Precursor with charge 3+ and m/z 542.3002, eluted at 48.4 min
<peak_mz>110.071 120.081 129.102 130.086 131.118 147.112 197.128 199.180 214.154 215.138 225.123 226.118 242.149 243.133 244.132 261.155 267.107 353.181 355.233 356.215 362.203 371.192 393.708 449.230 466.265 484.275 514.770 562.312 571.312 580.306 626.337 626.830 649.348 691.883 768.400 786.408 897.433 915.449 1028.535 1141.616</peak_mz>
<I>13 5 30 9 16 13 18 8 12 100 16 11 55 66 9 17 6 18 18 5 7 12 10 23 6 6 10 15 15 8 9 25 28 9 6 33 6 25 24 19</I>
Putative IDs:
- LELQLLEHSLSTNK (99%)
Modifications: none; Chemical formula: C71H121N19O24; Monoisotopic mass: 1623.8832 Da; Mass error: -2.7 ppm; Backbone bonds with an ion: 12 of 13; Neutral mass: 1623.879 Da; Order not shown by the fragments: L1-E2
Labelled peaks:
  110.071 imm(H)
  129.102 y1-H2O
  130.086 y1-NH3
  147.112 y1
  214.154 int. LQ-CO
  215.138 a2
  225.123 y4^2
  242.149 int. LQ
  243.133 b2
  261.155 y2
  267.107 int. EH
  353.181 int. ELQ-H2O
  355.233 int. LQL
  356.215 b3
  362.203 y3
  371.192 int. ELQ
  393.708 y7^2
  449.230 y4
  466.265 b4-H2O
  484.275 b4
  514.770 y9^2
  562.312 y5
  571.312 y10^2
  626.337 y11-H2O^2
  626.830 y11-NH3^2
  649.348 y6
  691.883 y12^2
  768.400 y7-H2O
  786.408 y7
  897.433 y8-H2O
  915.449 y8
  1028.535 y9
  1141.616 y10

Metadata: The sample: run type: standard. These are HCD spectra. Sample: chemically synthesised peptides.